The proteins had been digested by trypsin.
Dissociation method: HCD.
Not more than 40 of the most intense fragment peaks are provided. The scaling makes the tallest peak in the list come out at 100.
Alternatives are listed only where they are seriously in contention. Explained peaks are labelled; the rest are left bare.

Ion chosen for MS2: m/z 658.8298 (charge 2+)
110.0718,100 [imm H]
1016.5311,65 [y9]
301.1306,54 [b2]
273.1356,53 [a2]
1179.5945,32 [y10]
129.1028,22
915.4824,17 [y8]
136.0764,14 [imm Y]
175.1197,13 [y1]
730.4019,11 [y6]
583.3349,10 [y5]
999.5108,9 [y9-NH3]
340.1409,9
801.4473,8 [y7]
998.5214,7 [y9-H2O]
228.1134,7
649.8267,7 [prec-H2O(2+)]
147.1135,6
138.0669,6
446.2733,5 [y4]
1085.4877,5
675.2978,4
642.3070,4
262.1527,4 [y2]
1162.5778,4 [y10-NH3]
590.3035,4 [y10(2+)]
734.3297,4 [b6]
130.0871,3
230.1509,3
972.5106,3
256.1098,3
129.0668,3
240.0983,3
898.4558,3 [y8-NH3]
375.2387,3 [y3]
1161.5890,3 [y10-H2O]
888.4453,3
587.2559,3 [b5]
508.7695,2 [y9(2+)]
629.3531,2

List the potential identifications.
{"HYTNAFHALSR": "99%"}